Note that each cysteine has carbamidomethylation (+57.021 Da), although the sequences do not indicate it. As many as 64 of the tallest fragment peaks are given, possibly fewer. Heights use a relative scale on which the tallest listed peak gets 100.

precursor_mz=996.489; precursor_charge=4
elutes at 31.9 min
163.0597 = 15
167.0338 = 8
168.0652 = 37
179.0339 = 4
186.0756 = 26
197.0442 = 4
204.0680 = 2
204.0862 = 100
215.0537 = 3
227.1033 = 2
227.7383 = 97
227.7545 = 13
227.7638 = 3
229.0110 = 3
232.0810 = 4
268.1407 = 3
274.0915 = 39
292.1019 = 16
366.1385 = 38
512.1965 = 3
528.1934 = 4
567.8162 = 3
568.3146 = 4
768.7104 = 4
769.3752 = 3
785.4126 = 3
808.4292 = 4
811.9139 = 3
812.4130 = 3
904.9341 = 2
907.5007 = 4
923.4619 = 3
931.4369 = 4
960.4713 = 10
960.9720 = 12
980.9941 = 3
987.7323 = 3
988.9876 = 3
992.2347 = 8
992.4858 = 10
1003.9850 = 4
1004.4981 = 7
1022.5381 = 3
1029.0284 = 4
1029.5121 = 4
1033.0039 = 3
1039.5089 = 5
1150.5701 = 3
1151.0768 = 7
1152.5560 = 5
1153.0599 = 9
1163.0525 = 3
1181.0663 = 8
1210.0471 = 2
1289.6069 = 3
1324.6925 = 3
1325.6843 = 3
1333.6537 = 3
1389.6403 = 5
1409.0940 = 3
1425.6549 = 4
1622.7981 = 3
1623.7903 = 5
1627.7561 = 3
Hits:
1) QRPPESLVNLASDTNGPEASPSPCRPQPQSPLGNQEK (0.90)
Modified residues: only the fixed ones; Elemental formula: C166H268N52O60S; Matched intensity: 19%; Backbone bonds with an ion: 10 of 36; Neutral mass: 3981.927 Da; Order taken from the database: Q1-L7, N9-L10, S12-N15, P17-E18, P21-S30, P31-K37
Labelled peaks:
m/z 785.4126: y7
m/z 960.4713: y17++
m/z 1003.9850: y18++
m/z 1039.5089: y19++
m/z 1152.5560: y21++
m/z 768.7104: y21+++
m/z 1181.0663: y22++
m/z 1389.6403: y26++
m/z 808.4292: b7
m/z 907.5007: b8
m/z 567.8162: b10++
m/z 1622.7981: b15
m/z 811.9139: b15++
m/z 988.9876: b19++
m/z 268.1407: b2-NH3
m/z 992.2347: precursor-NH3++++
m/z 568.3146: b10++ 13C
m/z 812.4130: b15++ 13C
m/z 960.9720: y17++ 13C
m/z 992.4858: precursor-NH3++++ 13C
m/z 1153.0599: y21++ 13C
m/z 1623.7903: b15 13C

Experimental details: Digestion protease: trypsin. Method used for fragmentation: HCD.